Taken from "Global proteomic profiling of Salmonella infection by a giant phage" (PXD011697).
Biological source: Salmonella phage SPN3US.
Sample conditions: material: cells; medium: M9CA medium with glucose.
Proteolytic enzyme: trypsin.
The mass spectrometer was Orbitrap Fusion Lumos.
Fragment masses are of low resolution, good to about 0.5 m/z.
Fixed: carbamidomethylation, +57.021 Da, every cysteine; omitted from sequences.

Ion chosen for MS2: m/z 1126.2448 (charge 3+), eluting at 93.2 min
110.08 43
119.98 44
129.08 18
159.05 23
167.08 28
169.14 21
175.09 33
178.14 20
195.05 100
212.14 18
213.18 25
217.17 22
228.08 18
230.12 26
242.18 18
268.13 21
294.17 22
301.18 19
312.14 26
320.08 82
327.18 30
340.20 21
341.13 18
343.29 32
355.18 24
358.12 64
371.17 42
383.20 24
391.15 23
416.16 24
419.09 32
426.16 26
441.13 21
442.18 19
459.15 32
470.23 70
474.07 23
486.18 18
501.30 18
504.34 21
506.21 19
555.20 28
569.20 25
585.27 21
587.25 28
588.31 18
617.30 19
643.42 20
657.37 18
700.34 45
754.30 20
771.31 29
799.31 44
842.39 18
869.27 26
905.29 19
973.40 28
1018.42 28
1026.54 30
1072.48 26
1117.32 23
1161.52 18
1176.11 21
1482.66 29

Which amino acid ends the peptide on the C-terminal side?
Arginine (R)

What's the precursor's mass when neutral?
3375.713 Da. Working: subtract the proton mass 1.00728 from the m/z, then multiply by 3.

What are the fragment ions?
ion	m/z
y1 +R	175.09
y3 +PV	371.17
y4 +V	470.23
y5 +D	585.27
y7 +GE	771.31
y8 +A	842.39
y9 +M	973.40
y10 +V	1072.48
y14	1482.66
y21²⁺	1176.11
b2 +GH	195.05
b3 +Y	358.12
b4 +T	459.15
b4²⁺	230.12
b5 +Q	587.25
b5²⁺	294.17
b6 +L	700.34
b9 +VVQ	1026.54
y7-NH3	754.30
b3-H2O	340.20
b4-H2O	441.13
b5-H2O	569.20
a2	167.08
b7 or y15²⁺	799.31
imm(H)	110.08
imm(W)	159.05

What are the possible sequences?
GHYTQLVVQPLGWYHDPLTVVMAGEDVPVR
Assignment confidence: 99%

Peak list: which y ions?
y1, y3, y4, y5, y7, y8, y9, y10, y14 and y21.